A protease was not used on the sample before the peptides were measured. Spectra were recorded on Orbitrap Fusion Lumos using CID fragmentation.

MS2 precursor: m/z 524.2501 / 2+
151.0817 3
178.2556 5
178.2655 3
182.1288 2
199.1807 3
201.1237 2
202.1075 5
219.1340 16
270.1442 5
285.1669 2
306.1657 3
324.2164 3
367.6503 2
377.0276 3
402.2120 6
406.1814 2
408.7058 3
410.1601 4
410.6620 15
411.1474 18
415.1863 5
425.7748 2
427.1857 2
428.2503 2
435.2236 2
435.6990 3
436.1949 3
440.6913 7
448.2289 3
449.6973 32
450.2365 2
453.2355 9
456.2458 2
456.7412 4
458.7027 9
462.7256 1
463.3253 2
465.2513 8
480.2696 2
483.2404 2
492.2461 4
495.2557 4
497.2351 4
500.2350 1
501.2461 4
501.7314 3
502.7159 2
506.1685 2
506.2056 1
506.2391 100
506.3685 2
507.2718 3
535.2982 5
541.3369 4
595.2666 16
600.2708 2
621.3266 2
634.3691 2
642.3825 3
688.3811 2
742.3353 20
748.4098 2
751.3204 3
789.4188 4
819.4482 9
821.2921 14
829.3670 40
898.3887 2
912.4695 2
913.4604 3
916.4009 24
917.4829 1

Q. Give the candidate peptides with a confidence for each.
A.
1. RQYM(ox)FSSL | very high

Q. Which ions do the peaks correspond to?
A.
mz,ion
201.12,y2-H2O+
219.13,y2+
285.17,b2+
306.17,y3+
406.18,b6-H2O++
415.19,b6++
435.22,y4-H2O+
448.23,b3+
449.70,b7-H2O++
453.24,y4+
458.70,b7++
595.27,b4+
600.27,y5+
742.34,b5+
829.37,b6+
898.39,b7-H2O+
916.40,b7+

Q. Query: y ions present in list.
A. y2, y3, y4 and y5.